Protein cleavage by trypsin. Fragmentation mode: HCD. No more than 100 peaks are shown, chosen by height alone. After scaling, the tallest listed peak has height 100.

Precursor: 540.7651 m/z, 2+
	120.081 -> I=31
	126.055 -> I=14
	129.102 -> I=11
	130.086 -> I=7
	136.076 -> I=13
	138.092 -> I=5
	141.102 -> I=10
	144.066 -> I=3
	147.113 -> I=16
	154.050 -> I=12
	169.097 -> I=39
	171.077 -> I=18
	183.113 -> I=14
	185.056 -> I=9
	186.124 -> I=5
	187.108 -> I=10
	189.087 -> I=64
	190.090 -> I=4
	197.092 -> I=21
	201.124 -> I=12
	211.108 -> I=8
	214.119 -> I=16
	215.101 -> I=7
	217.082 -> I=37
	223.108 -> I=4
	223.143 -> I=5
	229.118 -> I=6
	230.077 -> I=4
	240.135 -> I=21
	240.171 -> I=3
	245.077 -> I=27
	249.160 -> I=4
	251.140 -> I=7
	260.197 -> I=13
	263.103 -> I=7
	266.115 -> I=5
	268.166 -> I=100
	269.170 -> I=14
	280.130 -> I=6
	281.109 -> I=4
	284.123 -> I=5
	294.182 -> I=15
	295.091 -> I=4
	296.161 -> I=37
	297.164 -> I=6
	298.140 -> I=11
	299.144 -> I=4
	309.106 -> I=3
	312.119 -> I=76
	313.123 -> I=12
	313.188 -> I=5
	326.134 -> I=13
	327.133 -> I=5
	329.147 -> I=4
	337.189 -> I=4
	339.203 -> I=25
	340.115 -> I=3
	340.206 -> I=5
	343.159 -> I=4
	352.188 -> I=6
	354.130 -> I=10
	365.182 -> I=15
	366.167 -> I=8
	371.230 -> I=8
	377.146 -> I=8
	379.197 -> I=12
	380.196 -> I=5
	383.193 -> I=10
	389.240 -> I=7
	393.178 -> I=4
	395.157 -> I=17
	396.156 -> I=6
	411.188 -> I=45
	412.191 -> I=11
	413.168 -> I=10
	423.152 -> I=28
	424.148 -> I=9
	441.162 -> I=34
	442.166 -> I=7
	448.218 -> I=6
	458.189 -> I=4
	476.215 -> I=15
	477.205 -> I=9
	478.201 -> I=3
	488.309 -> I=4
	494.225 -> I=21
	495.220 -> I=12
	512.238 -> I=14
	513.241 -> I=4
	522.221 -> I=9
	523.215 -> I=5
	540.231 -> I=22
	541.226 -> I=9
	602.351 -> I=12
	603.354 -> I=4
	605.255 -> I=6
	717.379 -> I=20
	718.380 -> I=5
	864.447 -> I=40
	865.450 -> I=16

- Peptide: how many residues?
  A total of 9 residues.

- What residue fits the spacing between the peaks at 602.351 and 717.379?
  The residue mass of aspartate (D) is 115.027, which matches the gap of 115.028.

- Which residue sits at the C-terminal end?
  K, lysine.

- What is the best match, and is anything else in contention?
  SEFDNVELK, 0.99

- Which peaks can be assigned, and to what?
  120.081: immonium F
129.102: y1-18
130.086: y1-17
147.113: y1
189.087: a2
190.090: a2+i
217.082: b2
260.197: y2
329.147: internal-DNV
343.159: internal-NVE
371.230: y3-18
377.146: internal-FDN
389.240: y3
458.189: internal-DNVE
476.215: internal-FDNV
488.309: y4
602.351: y5
603.354: y5+i
717.379: y6
718.380: y6+i
864.447: y7
865.450: y7+i

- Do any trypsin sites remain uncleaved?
  Missed cleavages: none.

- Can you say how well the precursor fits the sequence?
  Referenced to the computed m/z of 540.7640, the error is +2.0 ppm.